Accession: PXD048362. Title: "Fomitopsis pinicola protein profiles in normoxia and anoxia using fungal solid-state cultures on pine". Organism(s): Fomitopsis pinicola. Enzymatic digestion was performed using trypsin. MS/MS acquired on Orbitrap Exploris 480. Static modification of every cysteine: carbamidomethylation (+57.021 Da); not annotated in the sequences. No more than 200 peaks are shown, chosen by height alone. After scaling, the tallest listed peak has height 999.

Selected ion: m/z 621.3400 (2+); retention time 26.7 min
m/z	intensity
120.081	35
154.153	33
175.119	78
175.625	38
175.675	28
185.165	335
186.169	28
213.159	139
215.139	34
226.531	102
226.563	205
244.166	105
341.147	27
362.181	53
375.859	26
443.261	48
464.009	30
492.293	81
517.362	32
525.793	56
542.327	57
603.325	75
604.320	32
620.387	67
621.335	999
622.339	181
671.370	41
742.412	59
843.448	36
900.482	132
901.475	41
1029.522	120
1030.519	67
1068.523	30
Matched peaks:
244.166 y(2)
443.261 y(4)
542.327 y(5)
671.370 y(6)
742.412 y(7)
843.448 y(8)
900.482 y(9)
1029.522 y(10)
213.159 b(2)
185.165 a(2)
186.169 a(2) M+1
1030.519 y(10) M+1
Likeliest peptide: VLEGTAEVAQPK (0.99)
Modifications: none
Chemical formula: C54H92N14O19
Calculated mass: 1240.6663 Da
Precursor mass error: -0.7 ppm
Bonds covered: 8 of 11
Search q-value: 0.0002
Observed mass: 1240.665 Da